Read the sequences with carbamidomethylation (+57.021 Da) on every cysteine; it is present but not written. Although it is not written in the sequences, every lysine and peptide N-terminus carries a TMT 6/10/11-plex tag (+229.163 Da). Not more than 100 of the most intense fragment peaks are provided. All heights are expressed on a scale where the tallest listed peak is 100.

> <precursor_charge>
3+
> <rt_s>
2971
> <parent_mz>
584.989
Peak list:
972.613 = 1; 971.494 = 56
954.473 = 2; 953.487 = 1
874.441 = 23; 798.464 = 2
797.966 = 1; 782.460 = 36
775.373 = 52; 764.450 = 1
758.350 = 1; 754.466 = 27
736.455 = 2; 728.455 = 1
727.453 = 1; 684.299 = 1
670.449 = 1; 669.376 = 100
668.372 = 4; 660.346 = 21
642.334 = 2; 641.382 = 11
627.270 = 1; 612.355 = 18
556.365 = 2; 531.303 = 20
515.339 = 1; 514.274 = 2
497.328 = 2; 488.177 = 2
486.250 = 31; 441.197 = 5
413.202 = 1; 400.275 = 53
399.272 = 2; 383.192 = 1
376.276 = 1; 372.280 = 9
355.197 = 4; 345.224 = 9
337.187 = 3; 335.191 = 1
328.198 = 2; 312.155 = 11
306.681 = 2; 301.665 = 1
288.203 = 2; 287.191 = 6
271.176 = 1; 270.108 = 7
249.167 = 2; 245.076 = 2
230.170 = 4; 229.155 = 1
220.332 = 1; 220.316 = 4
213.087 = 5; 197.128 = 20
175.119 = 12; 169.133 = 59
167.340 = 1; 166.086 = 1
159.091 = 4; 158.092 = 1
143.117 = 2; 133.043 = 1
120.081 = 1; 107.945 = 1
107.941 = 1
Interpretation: GLPN(deam)GLPVDEWGIR, very strong, 99%
Modifications: deamidation on N4; Chemical formula: C77[13C]4H126N19[15N]O23; Theoretical neutral mass: 1751.9409 Da; Order not shown by the fragments: none
Peak identities:
669.376,b5
169.133,internal PV-28
971.494,y8
400.275,b2
775.373,y6
782.460,b6
486.250,y8(2+)
754.466,a6
874.441,y7
660.346,y5
531.303,y4
197.128,internal PV
612.355,b4
175.119,y1
312.155,internal PVD
641.382,a5
372.280,a2
345.224,y3
270.108,internal PN(deam)G
287.191,b1
441.197,internal PVDE
213.087,internal PN(deam)
159.091,imm W
230.170,whole tag
288.203,y2
514.274,y4-17
642.334,y5-18
488.177,internal DEWG
245.076,internal DE
328.198,y3-17
497.328,b3
954.473,y8-17
953.487,y8-18
764.450,b6-18
758.350,y6-17
158.092,y1-17
684.299,internal PVDEWG
383.192,internal LPN(deam)G
271.176,y2-17

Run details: The sample was taken from Oceanidesulfovibrio marinus. Conditions of this sample: run type: fraction series; strain: CS1; material: cells. Digestion was done with trypsin. Instrument and fragmentation method: Q Exactive Plus, HCD.